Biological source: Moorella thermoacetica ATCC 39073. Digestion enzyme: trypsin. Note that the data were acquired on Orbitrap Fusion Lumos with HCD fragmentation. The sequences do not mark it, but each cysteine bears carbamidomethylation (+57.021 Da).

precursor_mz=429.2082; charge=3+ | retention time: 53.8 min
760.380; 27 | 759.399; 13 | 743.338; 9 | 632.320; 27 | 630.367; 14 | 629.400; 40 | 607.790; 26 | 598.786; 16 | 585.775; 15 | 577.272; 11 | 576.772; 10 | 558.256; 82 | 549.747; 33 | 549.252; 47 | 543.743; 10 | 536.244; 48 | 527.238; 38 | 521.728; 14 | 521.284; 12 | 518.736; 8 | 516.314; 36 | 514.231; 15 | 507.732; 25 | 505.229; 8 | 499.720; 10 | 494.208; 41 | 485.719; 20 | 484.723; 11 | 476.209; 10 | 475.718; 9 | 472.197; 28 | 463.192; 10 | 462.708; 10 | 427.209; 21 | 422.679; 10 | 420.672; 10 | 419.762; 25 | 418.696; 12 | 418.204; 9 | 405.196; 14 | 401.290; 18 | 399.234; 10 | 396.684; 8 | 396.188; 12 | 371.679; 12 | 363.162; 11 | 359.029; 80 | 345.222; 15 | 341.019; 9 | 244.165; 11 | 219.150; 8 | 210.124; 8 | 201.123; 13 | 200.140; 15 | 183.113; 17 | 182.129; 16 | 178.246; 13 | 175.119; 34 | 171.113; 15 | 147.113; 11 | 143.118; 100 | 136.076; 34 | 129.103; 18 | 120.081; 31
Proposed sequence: unidentified
Observed mass: 1284.603 Da